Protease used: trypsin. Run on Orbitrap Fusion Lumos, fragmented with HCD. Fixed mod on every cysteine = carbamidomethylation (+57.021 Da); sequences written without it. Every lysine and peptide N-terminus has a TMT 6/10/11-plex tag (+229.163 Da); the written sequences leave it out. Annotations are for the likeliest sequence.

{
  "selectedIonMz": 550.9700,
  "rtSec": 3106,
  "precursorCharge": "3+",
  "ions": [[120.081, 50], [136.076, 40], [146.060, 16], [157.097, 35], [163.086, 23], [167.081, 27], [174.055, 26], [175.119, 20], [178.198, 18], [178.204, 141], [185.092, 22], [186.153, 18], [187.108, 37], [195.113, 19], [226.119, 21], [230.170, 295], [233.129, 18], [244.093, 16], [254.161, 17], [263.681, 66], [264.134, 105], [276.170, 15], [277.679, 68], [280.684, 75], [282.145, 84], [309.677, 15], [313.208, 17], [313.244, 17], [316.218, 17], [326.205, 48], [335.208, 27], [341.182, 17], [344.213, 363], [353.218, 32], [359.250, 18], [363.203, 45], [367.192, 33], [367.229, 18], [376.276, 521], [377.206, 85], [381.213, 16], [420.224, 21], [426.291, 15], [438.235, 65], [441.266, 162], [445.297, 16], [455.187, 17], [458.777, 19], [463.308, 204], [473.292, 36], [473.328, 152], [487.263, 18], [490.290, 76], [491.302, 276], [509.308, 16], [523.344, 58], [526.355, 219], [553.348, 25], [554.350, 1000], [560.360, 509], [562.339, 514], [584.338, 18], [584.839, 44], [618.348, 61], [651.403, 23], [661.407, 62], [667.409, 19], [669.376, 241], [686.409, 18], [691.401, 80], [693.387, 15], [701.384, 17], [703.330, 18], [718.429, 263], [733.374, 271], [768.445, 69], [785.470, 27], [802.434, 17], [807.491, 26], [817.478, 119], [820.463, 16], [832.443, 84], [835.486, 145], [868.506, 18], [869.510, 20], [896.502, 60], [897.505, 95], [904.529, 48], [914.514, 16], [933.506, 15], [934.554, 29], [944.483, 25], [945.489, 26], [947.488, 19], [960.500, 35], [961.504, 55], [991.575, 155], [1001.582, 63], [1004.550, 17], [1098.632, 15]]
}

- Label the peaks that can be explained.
  intact tag	230.170
y3++	280.684
y1-NH3	359.250
y1	376.276
b1	377.206
b2-CH4SO	426.291
y2-H2O	445.297
y2	463.308
b2	490.290
y3	560.360
b3	618.348
b4-CH4SO	669.376
y4	691.401
b4	733.374
b5-CH4SO	768.445
y5-NH3	802.434
b5	832.443
b6-CH4SO	896.502
b6	960.500

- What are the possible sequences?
  M[+15.9949]LQDVQMPSK [near certain, 99%]
Likely co-fragmented peptide: NPLPPSVGVADK, charge 3, m/z 551.33; its peaks: b2 441.266, y2 491.302, b3 554.350, y3 562.339, b4 651.403, y4 661.407, y5 718.429, b6 835.486, y7 904.529, b7 934.554, b8 991.575, y8 1001.582, y9 1098.632